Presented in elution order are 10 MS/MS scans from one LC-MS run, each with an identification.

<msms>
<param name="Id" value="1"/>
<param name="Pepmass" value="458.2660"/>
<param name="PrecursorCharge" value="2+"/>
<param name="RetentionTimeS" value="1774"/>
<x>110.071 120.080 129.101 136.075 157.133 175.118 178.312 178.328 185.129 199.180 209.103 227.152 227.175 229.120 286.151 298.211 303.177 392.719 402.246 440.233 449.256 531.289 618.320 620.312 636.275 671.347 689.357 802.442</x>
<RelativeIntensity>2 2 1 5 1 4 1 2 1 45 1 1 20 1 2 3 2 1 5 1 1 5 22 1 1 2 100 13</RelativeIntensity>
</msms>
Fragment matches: 175.118 [y(1) +R], 303.177 [y(2) +Q], 402.246 [y(3) +V], 531.289 [y(4) +E], 618.320 [y(5) +S], 689.357 [y(6) +A], 802.442 [y(7) +L], 227.175 [b(2) +LL], 298.211 [b(3) +A], 286.151 [y(2)-NH3], 671.347 [y(6)-H2O], 392.719 [y(7)-H2O++], 199.180 [a(2)], 449.256 [p-H2O++], 157.133 [int. LA-CO], 185.129 [int. LA], 229.120 [int. EV]
Possible peptides: {"LLASEVQR": 0.99}
Bond coverage: 7 of 7

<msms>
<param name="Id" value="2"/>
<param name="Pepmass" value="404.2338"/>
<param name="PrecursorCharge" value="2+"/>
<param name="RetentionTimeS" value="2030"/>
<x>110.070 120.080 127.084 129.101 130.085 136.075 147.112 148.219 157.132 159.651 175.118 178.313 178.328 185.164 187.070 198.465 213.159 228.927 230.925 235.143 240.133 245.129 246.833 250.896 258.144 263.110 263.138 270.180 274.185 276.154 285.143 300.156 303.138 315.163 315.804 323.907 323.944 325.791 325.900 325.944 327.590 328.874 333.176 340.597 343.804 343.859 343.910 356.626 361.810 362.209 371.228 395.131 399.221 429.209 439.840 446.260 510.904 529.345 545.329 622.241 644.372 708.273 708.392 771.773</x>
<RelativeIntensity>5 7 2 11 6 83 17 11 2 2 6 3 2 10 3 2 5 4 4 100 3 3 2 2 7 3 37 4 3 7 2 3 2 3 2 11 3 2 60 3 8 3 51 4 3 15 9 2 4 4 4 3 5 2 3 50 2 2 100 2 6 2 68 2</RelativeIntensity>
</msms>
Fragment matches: 147.112 [y(1) +K], 276.154 [y(2) +E], 333.176 [y(3) +G], 446.260 [y(4) +I], 545.329 [y(5) +V], 708.392 [y(6) +Y], 263.138 [b(2) +VY], 362.209 [b(3) +V], 129.101 [y(1)-H2O], 130.085 [y(1)-NH3], 258.144 [y(2)-H2O], 315.163 [y(3)-H2O], 245.129 [b(2)-H2O], 235.143 [a(2)], 185.164 [int. VI-CO], 187.070 [int. GE], 213.159 [int. VI], 270.180 [int. VIG], 300.156 [int. IGE], 399.221 [int. VIGE], 136.075 [immonium Y]
Possible peptides: {"VYVIGEK": 0.99}
Bond coverage: 6 of 6

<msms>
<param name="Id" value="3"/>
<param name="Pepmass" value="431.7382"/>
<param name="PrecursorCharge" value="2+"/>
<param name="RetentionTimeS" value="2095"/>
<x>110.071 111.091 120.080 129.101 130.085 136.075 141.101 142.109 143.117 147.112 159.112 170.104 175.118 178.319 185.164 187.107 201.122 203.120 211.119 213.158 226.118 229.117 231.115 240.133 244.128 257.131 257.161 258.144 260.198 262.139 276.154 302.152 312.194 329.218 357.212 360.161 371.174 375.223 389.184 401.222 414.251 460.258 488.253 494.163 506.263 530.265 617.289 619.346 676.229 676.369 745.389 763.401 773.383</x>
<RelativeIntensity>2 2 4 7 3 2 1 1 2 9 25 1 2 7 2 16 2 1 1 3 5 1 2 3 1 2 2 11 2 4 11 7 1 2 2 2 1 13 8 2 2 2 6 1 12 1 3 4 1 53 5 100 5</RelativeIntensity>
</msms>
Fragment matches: 147.112 [y(1) +K], 276.154 [y(2) +E], 375.223 [y(3) +V], 506.263 [y(4) +M], 619.346 [y(5) +L], 676.369 [y(6) +G], 763.401 [y(7) +S], 187.107 [b(2) +VS], 244.128 [b(3) +G], 357.212 [b(4) +L], 488.253 [b(5) +M], 129.101 [y(1)-H2O], 130.085 [y(1)-NH3], 258.144 [y(2)-H2O], 745.389 [y(7)-H2O], 226.118 [b(3)-H2O], 159.112 [a(2)], 329.218 [a(4)], 460.258 [a(5)], 201.122 [int. VE-CO], 203.120 [int. MV-CO], 229.117 [int. VE], 231.115 [int. MV], 302.152 [int. GLM], 389.184 [int. SGLM], 401.222 [int. GLMV]
Possible peptides: {"VSGLMVEK": 0.99}
Bond coverage: 7 of 7

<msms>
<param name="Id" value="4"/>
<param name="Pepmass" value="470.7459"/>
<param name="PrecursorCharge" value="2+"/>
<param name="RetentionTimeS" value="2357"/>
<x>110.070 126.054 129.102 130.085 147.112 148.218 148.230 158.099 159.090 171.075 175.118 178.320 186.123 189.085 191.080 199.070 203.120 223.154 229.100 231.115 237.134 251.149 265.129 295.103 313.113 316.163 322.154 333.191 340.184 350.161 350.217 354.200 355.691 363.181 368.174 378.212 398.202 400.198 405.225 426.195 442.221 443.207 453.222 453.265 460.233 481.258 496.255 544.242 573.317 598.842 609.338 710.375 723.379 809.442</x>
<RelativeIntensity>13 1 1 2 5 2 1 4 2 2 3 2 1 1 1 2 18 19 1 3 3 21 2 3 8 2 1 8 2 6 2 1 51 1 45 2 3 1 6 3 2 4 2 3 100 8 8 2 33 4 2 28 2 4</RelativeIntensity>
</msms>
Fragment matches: 175.118 [y(1) +R], 363.181 [y(3) +MG], 460.233 [y(4) +P], 573.317 [y(5) +I], 710.375 [y(6) +H], 355.691 [y(6)++], 809.442 [y(7) +V], 405.225 [y(7)++], 231.115 [b(2) +MV], 368.174 [b(3) +H], 481.258 [b(4) +I], 442.221 [y(4)-H2O], 443.207 [y(4)-NH3], 350.161 [b(3)-H2O], 203.120 [a(2)], 453.265 [a(4)], 223.154 [int. HI-CO], 229.100 [int. PM], 237.134 [int. VH], 251.149 [int. HI], 350.217 [int. VHI], 110.070 [immonium H]
Possible peptides: {"MVHIPMGR": 0.99}
Bond coverage: 6 of 7

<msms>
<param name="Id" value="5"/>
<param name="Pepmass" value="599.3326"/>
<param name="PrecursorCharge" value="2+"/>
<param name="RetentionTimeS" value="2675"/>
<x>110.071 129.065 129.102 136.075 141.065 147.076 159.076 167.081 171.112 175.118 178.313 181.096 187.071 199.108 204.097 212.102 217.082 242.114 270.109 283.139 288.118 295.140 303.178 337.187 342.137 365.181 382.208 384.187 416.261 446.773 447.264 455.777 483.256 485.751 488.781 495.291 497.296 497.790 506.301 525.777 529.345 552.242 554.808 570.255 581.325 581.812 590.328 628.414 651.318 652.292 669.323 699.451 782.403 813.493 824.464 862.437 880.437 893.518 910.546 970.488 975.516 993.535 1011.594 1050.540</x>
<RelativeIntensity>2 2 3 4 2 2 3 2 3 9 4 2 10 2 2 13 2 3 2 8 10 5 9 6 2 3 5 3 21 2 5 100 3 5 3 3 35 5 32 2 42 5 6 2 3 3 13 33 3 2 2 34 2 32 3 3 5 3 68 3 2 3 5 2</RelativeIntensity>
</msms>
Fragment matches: 175.118 [y(1) +R], 303.178 [y(2) +Q], 416.261 [y(3) +L], 529.345 [y(4) +I], 628.414 [y(5) +V], 699.451 [y(6) +A], 813.493 [y(7) +N], 910.546 [y(8) +P], 455.777 [y(8)++], 1011.594 [y(9) +T], 506.301 [y(9)++], 187.071 [b(2) +AD], 288.118 [b(3) +T], 570.255 [b(6) +PNA], 669.323 [b(7) +V], 782.403 [b(8) +I], 893.518 [y(8)-NH3], 447.264 [y(8)-NH3++], 497.296 [y(9)-H2O++], 497.790 [y(9)-NH3++], 554.808 [y(10)-H2O++], 270.109 [b(3)-H2O], 552.242 [b(6)-H2O], 652.292 [b(7)-NH3], 159.076 [a(2)], 590.328 [p-H2O++], 171.112 [int. AV], 181.096 [int. TP-H2O], 199.108 [int. TP], 212.102 [int. PN], 217.082 [int. DT], 283.139 [int. PNA], 382.208 [int. PNAV], 384.187 [int. TPNA], 495.291 [int. PNAVI]
Possible peptides: {"ADTPNAVILQR": 0.99}
Bond coverage: 9 of 10

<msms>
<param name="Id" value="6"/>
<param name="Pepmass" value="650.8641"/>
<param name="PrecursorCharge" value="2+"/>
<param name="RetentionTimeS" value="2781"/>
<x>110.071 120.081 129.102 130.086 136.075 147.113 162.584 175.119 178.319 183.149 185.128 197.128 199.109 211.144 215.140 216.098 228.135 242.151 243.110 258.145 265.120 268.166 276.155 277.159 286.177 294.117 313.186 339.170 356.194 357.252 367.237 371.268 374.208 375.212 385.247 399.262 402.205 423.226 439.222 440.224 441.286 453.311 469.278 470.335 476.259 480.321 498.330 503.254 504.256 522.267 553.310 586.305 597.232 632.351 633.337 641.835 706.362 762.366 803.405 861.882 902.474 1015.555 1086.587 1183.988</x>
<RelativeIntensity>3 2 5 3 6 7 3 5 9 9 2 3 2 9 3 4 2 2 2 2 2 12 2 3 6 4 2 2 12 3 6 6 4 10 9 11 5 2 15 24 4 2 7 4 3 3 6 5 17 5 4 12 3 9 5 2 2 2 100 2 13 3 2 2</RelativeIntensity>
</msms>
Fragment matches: 175.119 [y(1) +R], 803.405 [y(9)], 402.205 [y(9)++], 902.474 [y(10) +V], 1015.555 [y(11) +L], 1086.587 [y(12) +A], 215.140 [b(2) +LT], 286.177 [b(3) +A], 399.262 [b(4) +L], 498.330 [b(5) +V], 197.128 [b(2)-H2O], 268.166 [b(3)-H2O], 480.321 [b(5)-H2O], 371.268 [a(4)], 470.335 [a(5)], 216.098 [int. GSA], 367.237 [int. LVPG], 385.247 [int. TALV]
Possible peptides: {"LTALVPGSAATGSR": 0.90}
Bond coverage: 5 of 13

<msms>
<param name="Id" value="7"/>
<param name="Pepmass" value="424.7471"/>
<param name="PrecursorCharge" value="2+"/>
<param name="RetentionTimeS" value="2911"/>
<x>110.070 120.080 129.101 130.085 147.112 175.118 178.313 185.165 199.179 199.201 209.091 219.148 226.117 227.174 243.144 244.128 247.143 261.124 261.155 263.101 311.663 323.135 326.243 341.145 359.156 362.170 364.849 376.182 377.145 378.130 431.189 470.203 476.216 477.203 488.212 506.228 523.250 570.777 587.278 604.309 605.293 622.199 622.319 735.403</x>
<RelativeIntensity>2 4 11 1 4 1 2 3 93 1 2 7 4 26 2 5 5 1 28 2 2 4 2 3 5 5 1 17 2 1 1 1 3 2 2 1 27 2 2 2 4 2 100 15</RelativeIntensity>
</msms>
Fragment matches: 147.112 [y(1) +K], 261.155 [y(2) +N], 376.182 [y(3) +D], 523.250 [y(4) +F], 622.319 [y(5) +V], 311.663 [y(5)++], 735.403 [y(6) +I], 227.174 [b(2) +LI], 326.243 [b(3) +V], 129.101 [y(1)-H2O], 130.085 [y(1)-NH3], 243.144 [y(2)-H2O], 244.128 [y(2)-NH3], 359.156 [y(3)-NH3], 506.228 [y(4)-NH3], 604.309 [y(5)-H2O], 605.293 [y(5)-NH3], 199.179 [a(2)], 219.148 [int. VF-CO], 247.143 [int. VF], 263.101 [int. FD], 362.170 [int. VFD], 377.145 [int. FDN], 476.216 [int. VFDN], 120.080 [immonium F]
Possible peptides: {"LIVFDNK": 0.99}
Bond coverage: 6 of 6

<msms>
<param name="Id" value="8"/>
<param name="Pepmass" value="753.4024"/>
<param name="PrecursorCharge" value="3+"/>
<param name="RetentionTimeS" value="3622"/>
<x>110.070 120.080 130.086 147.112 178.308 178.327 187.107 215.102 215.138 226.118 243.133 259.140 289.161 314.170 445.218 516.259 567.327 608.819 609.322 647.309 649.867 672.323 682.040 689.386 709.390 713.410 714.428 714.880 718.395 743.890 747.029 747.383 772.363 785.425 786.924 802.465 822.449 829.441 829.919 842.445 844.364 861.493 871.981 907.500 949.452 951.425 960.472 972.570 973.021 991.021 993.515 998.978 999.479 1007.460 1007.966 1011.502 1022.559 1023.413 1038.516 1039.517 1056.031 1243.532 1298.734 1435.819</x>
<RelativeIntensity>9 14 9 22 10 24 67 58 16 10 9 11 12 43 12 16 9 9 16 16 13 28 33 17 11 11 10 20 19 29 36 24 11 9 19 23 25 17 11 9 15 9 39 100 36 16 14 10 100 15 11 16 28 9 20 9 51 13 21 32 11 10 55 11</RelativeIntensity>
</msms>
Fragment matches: 147.112 [y(1) +K], 689.386 [y(7)], 802.465 [y(8) +L], 972.570 [y(10) +GI], 1298.734 [y(13) +PTQ], 649.867 [y(13)++], 718.395 [y(14)++ +H], 786.924 [y(15)++ +H], 822.449 [y(16)++ +A], 871.981 [y(17)++ +V], 907.500 [y(18)++ +A], 973.021 [y(19)++ +M], 1022.559 [y(20)++ +V], 682.040 [y(20)+++], 215.102 [b(2) +DV], 314.170 [b(3) +V], 445.218 [b(4) +M], 960.472 [b(9)], 672.323 [b(13)++], 785.425 [b(15)++ +IL], 130.086 [y(1)-NH3], 709.390 [y(14)-H2O++], 1039.517 [b(10)-H2O], 187.107 [a(2)], 215.138 [int. LE-CO], 243.133 [int. LE], 110.070 [immonium H]
Possible peptides: {"DVVMAVAHHPTQGILATGALEK": 0.99}
Bond coverage: 13 of 21

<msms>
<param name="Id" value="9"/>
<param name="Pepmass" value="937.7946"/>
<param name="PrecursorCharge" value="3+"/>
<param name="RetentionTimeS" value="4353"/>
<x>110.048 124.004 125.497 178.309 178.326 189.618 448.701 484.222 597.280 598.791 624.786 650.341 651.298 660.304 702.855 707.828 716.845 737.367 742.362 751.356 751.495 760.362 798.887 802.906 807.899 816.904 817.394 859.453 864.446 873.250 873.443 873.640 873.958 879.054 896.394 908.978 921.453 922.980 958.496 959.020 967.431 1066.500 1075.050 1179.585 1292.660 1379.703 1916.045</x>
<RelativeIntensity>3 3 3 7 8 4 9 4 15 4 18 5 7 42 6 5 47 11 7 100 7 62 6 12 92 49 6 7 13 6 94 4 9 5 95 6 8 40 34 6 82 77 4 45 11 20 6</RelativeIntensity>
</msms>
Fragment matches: 597.280 [y(5)], 896.394 [y(8) +PSD], 448.701 [y(8)++], 967.431 [y(9) +A], 484.222 [y(9)++], 1066.500 [y(10) +V], 1179.585 [y(11) +L], 1292.660 [y(12) +I], 1379.703 [y(13) +S], 650.341 [b(6)], 737.367 [b(7) +S], 921.453 [b(9) +PS], 624.786 [b(12)++ +PDD], 660.304 [b(13)++ +A], 716.845 [b(14)++ +L], 760.362 [b(15)++ +S], 816.904 [b(16)++ +I], 873.443 [b(17)++ +L], 922.980 [b(18)++ +V], 958.496 [b(19)++ +A], 817.394 [b(8)-NH3], 651.298 [b(13)-H2O++], 751.356 [b(15)-H2O++], 807.899 [b(16)-H2O++], 864.446 [b(17)-H2O++]
Possible peptides: {"RPATSHSPSPDDALSILVAPSDGMAYR": 0.90}
Bond coverage: 12 of 26

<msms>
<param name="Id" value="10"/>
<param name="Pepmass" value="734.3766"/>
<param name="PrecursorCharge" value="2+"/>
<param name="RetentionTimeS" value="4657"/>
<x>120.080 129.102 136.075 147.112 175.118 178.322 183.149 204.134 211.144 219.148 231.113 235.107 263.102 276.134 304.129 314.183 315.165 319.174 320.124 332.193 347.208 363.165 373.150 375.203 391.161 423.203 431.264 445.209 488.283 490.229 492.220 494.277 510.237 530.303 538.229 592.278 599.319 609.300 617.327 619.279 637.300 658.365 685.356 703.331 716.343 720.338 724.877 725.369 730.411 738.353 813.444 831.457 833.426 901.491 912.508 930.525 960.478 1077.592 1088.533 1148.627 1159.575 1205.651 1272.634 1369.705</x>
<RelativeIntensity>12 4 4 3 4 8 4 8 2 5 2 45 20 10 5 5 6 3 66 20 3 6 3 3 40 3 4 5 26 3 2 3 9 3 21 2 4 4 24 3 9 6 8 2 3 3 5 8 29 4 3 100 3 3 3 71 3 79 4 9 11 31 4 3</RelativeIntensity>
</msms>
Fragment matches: 147.112 [y(1) +K], 204.134 [y(2) +G], 332.193 [y(3) +Q], 431.264 [y(4) +V], 488.283 [y(5) +G], 617.327 [y(6) +E], 730.411 [y(7) +L], 831.457 [y(8) +T], 930.525 [y(9) +V], 1077.592 [y(10) +F], 1148.627 [y(11) +A], 1205.651 [y(12) +G], 263.102 [b(2) +DF], 320.124 [b(3) +G], 391.161 [b(4) +A], 538.229 [b(5) +F], 637.300 [b(6) +V], 129.102 [y(1)-H2O], 314.183 [y(3)-H2O], 315.165 [y(3)-NH3], 599.319 [y(6)-H2O], 813.444 [y(8)-H2O], 912.508 [y(9)-H2O], 373.150 [b(4)-H2O], 720.338 [b(7)-H2O], 833.426 [b(8)-H2O], 235.107 [a(2)], 363.165 [a(4)], 510.237 [a(5)], 609.300 [a(6)], 725.369 [p-H2O++], 276.134 [int. FGA], 375.203 [int. GAFV], 423.203 [int. FGAF], 120.080 [immonium F]
Possible peptides: {"DFGAFVTLEGVQGK": 0.99}
Bond coverage: 12 of 13

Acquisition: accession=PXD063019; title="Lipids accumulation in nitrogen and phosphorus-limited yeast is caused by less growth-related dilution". The study's record names Yarrowia lipolytica and Rhodotorula toruloides. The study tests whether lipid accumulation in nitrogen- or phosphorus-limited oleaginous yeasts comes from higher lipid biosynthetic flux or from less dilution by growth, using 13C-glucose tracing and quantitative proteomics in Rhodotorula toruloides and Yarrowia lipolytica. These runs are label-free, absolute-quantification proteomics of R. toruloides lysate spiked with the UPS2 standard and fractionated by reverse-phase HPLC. Sample conditions: strain: IFO0880; material: cells; method: label-free data-dependent acquisition, Orbitrap Fusion Lumos. The digest was prepared with trypsin. Fragmentation: HCD.